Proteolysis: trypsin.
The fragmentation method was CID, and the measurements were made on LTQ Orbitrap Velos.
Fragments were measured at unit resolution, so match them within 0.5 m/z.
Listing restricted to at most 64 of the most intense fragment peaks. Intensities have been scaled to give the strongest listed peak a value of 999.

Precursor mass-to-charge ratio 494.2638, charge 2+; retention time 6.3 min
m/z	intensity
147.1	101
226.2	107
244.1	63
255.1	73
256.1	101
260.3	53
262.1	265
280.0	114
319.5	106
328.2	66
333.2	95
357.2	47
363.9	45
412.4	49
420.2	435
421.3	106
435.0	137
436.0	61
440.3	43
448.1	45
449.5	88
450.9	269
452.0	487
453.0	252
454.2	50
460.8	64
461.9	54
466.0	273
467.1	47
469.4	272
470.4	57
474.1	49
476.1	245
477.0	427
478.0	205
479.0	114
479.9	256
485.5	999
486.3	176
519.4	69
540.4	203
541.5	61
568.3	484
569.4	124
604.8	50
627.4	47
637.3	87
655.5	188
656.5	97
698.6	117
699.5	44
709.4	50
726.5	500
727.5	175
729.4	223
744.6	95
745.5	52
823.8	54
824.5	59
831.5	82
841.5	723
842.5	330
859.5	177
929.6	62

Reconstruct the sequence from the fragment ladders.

The precursor sits at m/z 494.2638 with charge 2+, so the neutral mass is 986.513 Da.

Starting from water plus a proton (19.018), the y series reads from the C-terminus:
y1 147.1: +128.1 = K/Q
y2 262.1: +115.0 = D
y3 333.2: +71.1 = A
y4 420.2: +87.0 = S
y5 519.4: +99.2 = V
y? 831.5: +312.1 = maybe R + R
What remains between the final y ion and the whole peptide (MH+)? 156.0 = R

In the b series, reading runs from the N-terminus and begins at a proton (1.007):
b? 469.4: +468.4 = unidentified residues
b? 568.3: +98.9 = V
b? 655.5: +87.2 = S
b? 726.5: +71.0 = A
b? 841.5: +115.0 = D
What remains between the final b ion and the whole peptide (MH+, less water)? 128.0 = K/Q

Reading, N- to C-terminus: R[gap 312.1]VSAD(K/Q) (unresolved stretches are given as masses).

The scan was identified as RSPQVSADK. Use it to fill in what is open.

312.1 Da is SPQ, whose residues add up to 312.143.
Whole peptide: calculated 986.515 Da, measured 986.513.

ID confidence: high
Labelled peaks: y1 = 147.1; b2-H2O = 226.2; y5^2 = 260.3; y2 = 262.1; y3 = 333.2; y4 = 420.2; y4 13C = 421.3; b4 = 469.4; b4 13C = 470.4; parent-H2O^2 = 485.5; y5 = 519.4; b5 = 568.3; b5 13C = 569.4; a6 = 627.4; b6-H2O = 637.3; b6 = 655.5; b6 13C = 656.5; b7-NH3 = 709.4; b7 = 726.5; b7 13C = 727.5; b8-NH3 = 824.5; y8 = 831.5; b8 = 841.5; b8 13C = 842.5